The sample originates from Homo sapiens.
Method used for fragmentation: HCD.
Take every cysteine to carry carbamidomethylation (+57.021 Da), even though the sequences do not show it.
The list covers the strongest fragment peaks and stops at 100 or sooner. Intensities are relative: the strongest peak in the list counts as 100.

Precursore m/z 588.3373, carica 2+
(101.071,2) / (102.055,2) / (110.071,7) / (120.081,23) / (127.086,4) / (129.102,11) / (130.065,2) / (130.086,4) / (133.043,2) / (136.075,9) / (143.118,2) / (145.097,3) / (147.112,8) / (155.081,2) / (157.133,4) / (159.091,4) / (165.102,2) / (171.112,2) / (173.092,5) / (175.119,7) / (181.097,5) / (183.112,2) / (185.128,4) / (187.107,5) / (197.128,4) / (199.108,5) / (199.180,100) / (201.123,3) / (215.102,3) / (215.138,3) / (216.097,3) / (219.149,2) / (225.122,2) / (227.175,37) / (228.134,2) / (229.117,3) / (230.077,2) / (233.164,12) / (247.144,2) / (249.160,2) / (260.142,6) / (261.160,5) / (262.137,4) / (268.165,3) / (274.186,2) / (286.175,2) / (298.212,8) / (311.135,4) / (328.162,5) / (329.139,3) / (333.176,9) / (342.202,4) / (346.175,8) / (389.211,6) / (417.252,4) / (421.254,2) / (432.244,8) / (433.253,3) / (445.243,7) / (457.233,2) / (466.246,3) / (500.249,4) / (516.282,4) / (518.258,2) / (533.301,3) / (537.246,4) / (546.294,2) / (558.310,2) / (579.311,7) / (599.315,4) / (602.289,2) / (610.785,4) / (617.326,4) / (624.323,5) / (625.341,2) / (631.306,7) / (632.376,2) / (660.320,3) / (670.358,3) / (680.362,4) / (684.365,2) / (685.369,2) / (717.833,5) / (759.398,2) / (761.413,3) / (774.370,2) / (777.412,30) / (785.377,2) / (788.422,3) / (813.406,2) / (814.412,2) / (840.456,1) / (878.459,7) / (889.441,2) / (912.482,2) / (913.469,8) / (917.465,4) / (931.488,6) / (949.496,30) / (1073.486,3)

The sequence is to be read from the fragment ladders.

For the precursor at m/z 588.3373 in charge state 2+, the neutral mass is 1174.660 Da.

y series (read from the C-terminus; start 19.018, water plus a proton):
y1 147.112: +128.094 = K
y2 262.137: +115.025 = D
y3 333.176: +71.039 = A
y4 432.244: +99.068 = V
y5 579.311: +147.067 = F
y6 680.362: +101.051 = T
y7 777.412: +97.050 = P
y8 878.459: +101.047 = T
y9 949.496: +71.037 = A
MH+ minus the last y ion: 226.17 = a mass that would fit L/I + L/I

In the b series, reading runs from the N-terminus and begins at a proton (1.007):
b2 227.175: +226.168 = a mass that would fit L/I + L/I
b3 298.212: +71.037 = A

Putting the steps together: {226.168}ATPTFVADK. This is not a full sequence.

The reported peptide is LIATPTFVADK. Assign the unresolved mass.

226.168: LI, 226.168 by calculation
The whole peptide comes to 1174.660 Da, against 1174.660 measured.

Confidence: 0.99
Peak labels: 120.081 (immonium F); 129.102 (y1-H2O); 130.086 (y1-NH3); 143.118 (int. VA-CO); 145.097 (int. AT-CO); 147.112 (y1); 155.081 (int. AT-H2O); 157.133 (int. IA-CO); 171.112 (int. VA); 173.092 (int. AT); 181.097 (int. TP-H2O); 185.128 (int. IA); 199.108 (int. TP); 199.180 (a2); 219.149 (int. FV-CO); 227.175 (b2); 247.144 (int. FV); 262.137 (y2); 268.165 (int. IAT-H2O); 286.175 (int. IAT); 298.212 (b3); 328.162 (int. PTF-H2O); 333.176 (y3); 346.175 (int. PTF); 389.211 (y7++); 432.244 (y4); 445.243 (int. PTFV); 466.246 (y9-H2O++); 516.282 (int. PTFVA); 579.311 (y5); 631.306 (int. PTFVAD); 680.362 (y6); 759.398 (y7-H2O); 777.412 (y7); 878.459 (y8); 931.488 (y9-H2O); 949.496 (y9)